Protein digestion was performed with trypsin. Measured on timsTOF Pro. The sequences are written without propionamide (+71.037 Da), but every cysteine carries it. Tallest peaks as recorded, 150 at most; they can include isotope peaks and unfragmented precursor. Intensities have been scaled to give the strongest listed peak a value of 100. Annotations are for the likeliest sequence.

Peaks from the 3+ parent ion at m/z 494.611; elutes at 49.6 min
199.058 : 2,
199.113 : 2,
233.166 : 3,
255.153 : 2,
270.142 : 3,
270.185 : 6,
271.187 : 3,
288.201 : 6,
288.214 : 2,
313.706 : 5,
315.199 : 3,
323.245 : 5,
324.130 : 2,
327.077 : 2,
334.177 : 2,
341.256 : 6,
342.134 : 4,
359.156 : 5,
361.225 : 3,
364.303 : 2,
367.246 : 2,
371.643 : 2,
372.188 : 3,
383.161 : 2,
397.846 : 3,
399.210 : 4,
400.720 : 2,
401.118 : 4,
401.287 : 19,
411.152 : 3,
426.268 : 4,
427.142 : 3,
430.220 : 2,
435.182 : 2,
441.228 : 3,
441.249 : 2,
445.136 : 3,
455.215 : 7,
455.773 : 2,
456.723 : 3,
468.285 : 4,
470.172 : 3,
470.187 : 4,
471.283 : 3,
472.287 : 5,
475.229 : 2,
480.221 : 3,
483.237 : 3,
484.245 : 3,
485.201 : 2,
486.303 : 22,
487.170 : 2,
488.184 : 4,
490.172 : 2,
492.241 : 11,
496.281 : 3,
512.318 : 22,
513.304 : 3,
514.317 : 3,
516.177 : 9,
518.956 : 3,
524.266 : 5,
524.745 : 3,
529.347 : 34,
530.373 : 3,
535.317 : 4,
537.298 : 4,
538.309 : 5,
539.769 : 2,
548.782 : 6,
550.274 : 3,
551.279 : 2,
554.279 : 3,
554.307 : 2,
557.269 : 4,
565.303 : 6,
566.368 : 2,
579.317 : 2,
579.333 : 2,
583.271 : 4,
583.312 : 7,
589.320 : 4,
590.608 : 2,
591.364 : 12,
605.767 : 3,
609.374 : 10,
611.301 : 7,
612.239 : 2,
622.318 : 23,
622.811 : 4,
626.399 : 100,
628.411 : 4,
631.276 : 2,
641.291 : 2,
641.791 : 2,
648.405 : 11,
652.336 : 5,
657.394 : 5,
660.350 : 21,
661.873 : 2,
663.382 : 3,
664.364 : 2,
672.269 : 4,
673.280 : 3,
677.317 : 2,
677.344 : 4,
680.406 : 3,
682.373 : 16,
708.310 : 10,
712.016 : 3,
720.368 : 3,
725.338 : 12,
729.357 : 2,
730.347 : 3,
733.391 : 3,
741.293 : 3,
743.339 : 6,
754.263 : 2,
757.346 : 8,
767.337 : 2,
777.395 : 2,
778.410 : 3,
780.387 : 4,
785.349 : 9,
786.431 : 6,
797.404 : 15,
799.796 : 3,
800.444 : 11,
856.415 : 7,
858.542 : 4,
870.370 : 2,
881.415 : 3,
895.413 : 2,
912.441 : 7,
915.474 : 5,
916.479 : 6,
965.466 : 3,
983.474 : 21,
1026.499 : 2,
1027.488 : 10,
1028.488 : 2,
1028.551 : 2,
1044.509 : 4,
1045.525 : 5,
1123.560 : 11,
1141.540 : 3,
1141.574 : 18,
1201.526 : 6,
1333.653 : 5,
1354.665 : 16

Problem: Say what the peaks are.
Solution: y2 288.201, y3 401.287, y4 529.347, y5 626.399, y5(2+) 313.706, y6 800.444, y6(2+) 400.720, y7 915.474, y8 1044.509, y9 1141.574, b3 341.256, b6 682.373, b7 856.415, y4-NH3 512.318, y5-NH3 609.374, y8-H2O 1026.499, y8-NH3 1027.488, y9-H2O 1123.560, b3-H2O 323.245, b6-H2O 664.364, internal LPED 455.215, internal KLPE 468.285, internal PEDC 516.177, y8-NH3+i 1028.488

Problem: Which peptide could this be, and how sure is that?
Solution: VKLPEDCPQLLR, probability 99%

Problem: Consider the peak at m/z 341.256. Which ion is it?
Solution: m/z 341.256, ion b3, the first 3 residues (VKL), charge 1+.

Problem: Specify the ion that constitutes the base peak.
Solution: That peak, m/z 626.399, is y5: the last 5 residues (PQLLR), charge 1+.

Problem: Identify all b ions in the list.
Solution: b3, b6 and b7.

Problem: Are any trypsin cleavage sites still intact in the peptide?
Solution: The number of missed sites is 1: after K2.